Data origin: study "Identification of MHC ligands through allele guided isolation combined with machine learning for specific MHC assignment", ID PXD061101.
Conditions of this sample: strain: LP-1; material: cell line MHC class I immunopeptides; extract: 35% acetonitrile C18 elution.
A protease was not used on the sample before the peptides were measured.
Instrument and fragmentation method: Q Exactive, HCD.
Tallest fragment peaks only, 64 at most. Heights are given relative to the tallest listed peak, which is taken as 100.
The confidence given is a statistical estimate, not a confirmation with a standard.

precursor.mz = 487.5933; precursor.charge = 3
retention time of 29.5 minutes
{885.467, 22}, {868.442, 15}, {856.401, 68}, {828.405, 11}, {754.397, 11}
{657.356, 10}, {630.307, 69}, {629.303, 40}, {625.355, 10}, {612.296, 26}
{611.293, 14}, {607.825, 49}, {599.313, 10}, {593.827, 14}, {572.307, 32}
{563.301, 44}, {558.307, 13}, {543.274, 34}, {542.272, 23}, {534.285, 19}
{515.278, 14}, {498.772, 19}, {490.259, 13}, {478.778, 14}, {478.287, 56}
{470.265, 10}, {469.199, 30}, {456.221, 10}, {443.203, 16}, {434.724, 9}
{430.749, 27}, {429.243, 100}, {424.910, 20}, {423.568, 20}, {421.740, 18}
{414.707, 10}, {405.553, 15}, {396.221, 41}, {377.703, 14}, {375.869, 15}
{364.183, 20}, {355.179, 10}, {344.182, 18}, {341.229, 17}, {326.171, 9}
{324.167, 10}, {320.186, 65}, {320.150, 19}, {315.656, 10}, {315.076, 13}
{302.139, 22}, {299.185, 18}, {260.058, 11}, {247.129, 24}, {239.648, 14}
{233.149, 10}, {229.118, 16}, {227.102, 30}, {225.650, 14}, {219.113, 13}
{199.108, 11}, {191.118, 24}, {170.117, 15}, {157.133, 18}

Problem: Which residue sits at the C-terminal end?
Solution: Glutamate [E].

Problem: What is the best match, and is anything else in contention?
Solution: AIRHFENKFAVE
Conf.: very strong, 99%

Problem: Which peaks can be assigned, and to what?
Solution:
157.133	a2
229.118	y2-H2O
239.648	b4^2
247.129	y2
341.229	b3
377.703	b6^2
434.724	b7^2
478.287	b4
490.259	b8-NH3^2
498.772	b8^2
563.301	b9-H2O^2
572.307	b9^2
599.313	b10-NH3^2
607.825	b10^2
625.355	b5
630.307	y10-NH3^2
657.356	b11^2
754.397	b6
868.442	b7